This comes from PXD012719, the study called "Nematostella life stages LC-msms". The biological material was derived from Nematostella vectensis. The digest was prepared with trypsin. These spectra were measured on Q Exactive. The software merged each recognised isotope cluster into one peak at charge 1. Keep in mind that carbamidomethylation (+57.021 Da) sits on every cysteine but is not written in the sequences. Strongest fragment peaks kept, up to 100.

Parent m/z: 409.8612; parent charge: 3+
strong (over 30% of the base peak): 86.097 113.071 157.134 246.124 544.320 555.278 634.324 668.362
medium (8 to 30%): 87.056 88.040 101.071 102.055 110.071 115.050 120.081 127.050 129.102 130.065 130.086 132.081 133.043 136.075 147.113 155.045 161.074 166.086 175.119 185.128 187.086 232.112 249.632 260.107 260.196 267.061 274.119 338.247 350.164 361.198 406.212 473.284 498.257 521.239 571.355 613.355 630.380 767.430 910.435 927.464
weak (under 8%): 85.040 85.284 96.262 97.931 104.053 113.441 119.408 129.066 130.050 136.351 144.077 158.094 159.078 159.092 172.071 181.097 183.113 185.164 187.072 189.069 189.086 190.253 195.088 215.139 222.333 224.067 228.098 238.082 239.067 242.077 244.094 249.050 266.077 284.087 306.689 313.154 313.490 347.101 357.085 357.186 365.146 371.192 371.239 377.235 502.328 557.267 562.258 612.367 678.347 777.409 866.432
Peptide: NGECVLGHWR (confidence 99%)
Modifications: only the fixed ones | Elemental formula: C52H78N18O15S | Calculated mass: 1226.5615 Da | Error: +0.2 ppm | Share of listed intensity explained: 35% | Cleavages seen: 9 of 9 | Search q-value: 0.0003 | Measured neutral mass: 1226.562 Da
Matched peaks: 175.119 [y1], 361.198 [y2], 498.257 [y3], 249.632 [y3^2], 555.278 [y4], 668.362 [y5], 767.430 [y6], 927.464 [y7], 557.267 [y9^2], 172.071 [b2], 158.094 [y1-NH3], 910.435 [y7-NH3], 155.045 [b2-NH3], 284.087 [b3-NH3], 87.056 [a1], 144.077 [a2], 347.101 [internal GEC], 86.097 [imm(L/I)], 102.055 [imm(E)], 110.071 [imm(H)], 133.043 [imm(C(cam))], 159.092 [imm(W)]